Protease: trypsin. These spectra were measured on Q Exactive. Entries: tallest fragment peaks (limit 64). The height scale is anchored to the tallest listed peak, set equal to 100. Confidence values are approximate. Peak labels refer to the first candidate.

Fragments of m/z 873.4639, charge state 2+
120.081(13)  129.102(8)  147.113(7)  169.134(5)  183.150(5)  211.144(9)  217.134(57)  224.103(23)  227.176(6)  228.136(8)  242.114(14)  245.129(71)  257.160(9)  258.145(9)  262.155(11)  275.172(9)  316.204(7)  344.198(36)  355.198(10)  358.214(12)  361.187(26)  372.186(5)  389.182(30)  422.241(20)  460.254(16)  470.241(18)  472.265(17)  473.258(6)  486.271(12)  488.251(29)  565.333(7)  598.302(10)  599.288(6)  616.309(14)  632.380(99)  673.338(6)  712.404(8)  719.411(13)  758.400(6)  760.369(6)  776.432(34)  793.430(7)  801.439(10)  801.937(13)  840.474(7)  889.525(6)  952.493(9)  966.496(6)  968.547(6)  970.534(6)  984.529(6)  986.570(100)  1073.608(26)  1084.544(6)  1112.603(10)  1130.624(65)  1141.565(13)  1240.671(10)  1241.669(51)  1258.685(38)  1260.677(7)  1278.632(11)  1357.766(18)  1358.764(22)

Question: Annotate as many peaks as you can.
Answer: [(147.113, "y1"), (275.172, "y2"), (422.241, "y3"), (632.380, "y5"), (719.411, "y6"), (776.432, "y7"), (889.525, "y8"), (986.570, "y9"), (1073.608, "y10"), (1130.624, "y11"), (1258.685, "y12"), (1357.766, "y13"), (801.439, "y15^2"), (242.114, "b3"), (389.182, "b4"), (488.251, "b5"), (616.309, "b6"), (673.338, "b7"), (760.369, "b8"), (129.102, "y1-H2O"), (257.160, "y2-H2O"), (258.145, "y2-NH3"), (968.547, "y9-H2O"), (1112.603, "y11-H2O"), (1240.671, "y12-H2O"), (1241.669, "y12-NH3"), (224.103, "b3-H2O"), (470.241, "b5-H2O"), (598.302, "b6-H2O"), (599.288, "b6-NH3"), (952.493, "b10-H2O"), (361.187, "a4"), (460.254, "a5"), (183.150, "int. PL-CO"), (211.144, "int. PL"), (217.134, "int. PF-CO"), (228.136, "int. VQ"), (245.129, "int. PF"), (344.198, "int. PFV"), (355.198, "int. GSPL"), (358.214, "int. PLF"), (372.186, "int. VQGS"), (486.271, "int. PLFQ"), (565.333, "int. PLGSPL"), (120.081, "immonium F"), (801.937, "y15^2+i"), (1358.764, "y13+i")]

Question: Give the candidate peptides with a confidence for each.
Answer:
  GSPFVQGSPLGSPLFQK: near certain

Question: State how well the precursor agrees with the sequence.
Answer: The expected m/z is 873.4647, making the error -0.9 ppm.